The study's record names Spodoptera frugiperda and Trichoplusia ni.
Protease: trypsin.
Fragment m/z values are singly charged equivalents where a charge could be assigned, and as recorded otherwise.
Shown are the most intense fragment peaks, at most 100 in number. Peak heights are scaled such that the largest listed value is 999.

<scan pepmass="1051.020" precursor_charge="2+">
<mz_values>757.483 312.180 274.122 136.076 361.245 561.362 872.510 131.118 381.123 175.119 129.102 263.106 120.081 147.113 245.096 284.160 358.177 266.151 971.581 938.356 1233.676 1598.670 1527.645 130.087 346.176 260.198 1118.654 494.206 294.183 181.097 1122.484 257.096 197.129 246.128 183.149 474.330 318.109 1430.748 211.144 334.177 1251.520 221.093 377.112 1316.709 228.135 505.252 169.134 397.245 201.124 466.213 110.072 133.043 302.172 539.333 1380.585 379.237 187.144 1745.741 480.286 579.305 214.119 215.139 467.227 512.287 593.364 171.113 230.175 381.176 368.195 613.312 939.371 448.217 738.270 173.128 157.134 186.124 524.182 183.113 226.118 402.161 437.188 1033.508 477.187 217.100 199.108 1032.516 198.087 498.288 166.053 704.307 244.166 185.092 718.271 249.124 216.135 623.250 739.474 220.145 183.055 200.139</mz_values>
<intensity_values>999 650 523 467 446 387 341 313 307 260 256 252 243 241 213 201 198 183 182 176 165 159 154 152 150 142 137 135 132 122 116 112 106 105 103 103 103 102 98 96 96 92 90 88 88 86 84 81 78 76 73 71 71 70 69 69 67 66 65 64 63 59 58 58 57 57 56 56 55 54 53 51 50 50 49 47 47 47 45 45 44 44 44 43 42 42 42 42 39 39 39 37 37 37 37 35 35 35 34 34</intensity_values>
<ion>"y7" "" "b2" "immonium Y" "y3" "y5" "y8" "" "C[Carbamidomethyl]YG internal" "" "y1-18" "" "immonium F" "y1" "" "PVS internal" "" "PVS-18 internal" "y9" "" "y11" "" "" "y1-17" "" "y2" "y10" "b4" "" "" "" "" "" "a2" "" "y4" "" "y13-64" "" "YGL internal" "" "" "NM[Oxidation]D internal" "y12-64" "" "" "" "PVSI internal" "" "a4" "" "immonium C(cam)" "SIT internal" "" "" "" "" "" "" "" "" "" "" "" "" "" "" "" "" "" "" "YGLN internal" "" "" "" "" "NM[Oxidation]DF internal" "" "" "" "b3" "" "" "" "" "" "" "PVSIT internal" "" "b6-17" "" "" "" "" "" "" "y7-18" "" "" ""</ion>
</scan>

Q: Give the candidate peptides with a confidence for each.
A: LC[Carbamidomethyl]YGLNM[Oxidation]DFVDPVSITLK - 0.99

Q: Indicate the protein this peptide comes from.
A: Ribonucleoside-diphosphate reductase (LOC118281586, A0A9R0DJZ0, Spodoptera frugiperda), residues 31 to 48; the same sequence is also encoded elsewhere (other genes: 2).

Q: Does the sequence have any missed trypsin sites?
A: Missed cleavages: none.

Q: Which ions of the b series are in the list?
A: b2, b3 and b4.

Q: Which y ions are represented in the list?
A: y1, y2, y3, y4, y5, y7, y8, y9, y10 and y11.